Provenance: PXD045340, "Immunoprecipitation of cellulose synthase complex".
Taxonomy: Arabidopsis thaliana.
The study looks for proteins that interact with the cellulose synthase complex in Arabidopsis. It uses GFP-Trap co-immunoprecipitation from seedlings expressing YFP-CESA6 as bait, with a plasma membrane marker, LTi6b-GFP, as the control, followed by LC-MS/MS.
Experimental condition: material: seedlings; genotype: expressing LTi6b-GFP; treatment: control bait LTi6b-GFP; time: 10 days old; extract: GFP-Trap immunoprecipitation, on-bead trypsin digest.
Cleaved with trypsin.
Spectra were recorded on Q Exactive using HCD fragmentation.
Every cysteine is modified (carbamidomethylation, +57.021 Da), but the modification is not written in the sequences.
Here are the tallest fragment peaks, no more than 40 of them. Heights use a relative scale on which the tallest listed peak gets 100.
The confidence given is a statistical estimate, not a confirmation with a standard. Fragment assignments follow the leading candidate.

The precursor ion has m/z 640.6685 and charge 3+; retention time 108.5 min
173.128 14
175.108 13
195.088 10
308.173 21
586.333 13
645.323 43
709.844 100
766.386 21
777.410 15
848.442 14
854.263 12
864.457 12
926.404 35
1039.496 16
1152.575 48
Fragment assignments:
ion	m/z
b12 2+	709.84
b10	1152.58
b11 2+	645.32
b8	926.40
b13 2+	766.39
b3	308.17
b9	1039.50
y2	175.11
b15-H2O 2+	864.46
b2	195.09
Peptide: HGIICTEDLIHEILTVG, probability 0.99
Modified residues: only the fixed ones | Formula: C84H138N22O27S | Calculated monoisotopic mass: 1918.9822 Da | Precursor mass error: +0.7 ppm | Explained intensity: 82% | Backbone bonds with an ion: 9 of 16 | Observed mass: 1918.984 Da